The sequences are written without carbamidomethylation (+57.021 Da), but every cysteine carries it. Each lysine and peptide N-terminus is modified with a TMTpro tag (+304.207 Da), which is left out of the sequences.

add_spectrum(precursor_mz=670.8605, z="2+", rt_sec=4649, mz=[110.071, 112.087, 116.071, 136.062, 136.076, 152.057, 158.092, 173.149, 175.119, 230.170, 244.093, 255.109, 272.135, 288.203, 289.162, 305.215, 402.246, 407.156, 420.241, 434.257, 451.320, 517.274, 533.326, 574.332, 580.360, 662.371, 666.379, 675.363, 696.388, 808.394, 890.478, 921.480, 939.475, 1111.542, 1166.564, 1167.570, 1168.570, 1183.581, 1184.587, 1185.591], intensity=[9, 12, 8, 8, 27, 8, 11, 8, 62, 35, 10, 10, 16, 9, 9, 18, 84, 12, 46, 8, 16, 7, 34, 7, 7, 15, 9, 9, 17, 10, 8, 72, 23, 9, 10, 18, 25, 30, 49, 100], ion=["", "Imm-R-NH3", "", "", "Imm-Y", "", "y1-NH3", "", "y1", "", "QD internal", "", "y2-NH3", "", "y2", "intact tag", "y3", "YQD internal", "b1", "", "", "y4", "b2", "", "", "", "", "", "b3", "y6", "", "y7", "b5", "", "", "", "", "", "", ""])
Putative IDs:
#1 DIYQDLNR, 99%
Formula: C52[13C]7H94N14[15N]2O19 | Calculated monoisotopic mass: 1339.7057 Da | Protein: DNA mismatch repair protein Msh2 (MSH2, P43246) | Protein's organism: Homo sapiens

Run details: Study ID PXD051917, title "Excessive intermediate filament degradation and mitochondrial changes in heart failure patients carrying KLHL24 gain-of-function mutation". The biological source of the sample is Homo sapiens. Digested with trypsin. For these measurements the instrument was Orbitrap Exploris 480 and fragmentation was done by HCD.